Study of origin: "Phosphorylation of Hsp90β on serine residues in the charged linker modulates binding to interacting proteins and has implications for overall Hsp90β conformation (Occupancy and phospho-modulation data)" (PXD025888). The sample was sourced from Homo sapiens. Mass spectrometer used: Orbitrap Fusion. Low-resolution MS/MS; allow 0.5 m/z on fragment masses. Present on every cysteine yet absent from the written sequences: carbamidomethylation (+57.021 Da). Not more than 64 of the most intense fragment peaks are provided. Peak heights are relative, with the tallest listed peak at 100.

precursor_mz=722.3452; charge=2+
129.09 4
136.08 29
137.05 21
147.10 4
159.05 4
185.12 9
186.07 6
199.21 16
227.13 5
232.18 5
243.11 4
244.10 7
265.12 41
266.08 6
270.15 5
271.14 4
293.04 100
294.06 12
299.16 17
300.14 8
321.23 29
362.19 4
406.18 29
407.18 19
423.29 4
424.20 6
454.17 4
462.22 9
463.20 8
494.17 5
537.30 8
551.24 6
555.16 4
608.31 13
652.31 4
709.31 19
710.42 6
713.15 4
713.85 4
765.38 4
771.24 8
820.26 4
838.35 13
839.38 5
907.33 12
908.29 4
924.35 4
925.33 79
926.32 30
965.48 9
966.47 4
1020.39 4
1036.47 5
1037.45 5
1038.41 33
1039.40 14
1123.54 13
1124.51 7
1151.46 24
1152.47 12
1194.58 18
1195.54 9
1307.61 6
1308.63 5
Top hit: YELISETGGSHDK[Label:13C(6)15N(2)]
Chance of being right: 0.99
PTMs: a heavy SILAC label on K13 | Molecular formula: C55[13C]6H94N14[15N]2O24 | Calculated monoisotopic mass: 1442.6769 Da | Mass error: -0.7 ppm | Measured neutral mass: 1442.676 Da
What each peak is:
- 293.04: b2
- 925.33: y9
- 265.12: a2
- 1038.41: y10
- 926.32: y9 13C
- 406.18: b3
- 1151.46: y11
- 709.31: y7
- 407.18: y3
- 1039.40: y10 13C
- 608.31: y6
- 838.35: y8
- 907.33: y9-H2O
- 1152.47: y11 13C
- 710.42: y7 13C
- 551.24: y5
- 494.17: y4
- 270.15: y2
- 839.38: y8 13C
- 1037.45: b10
- 820.26: y8-H2O
- 454.17: y9-H2O(2+)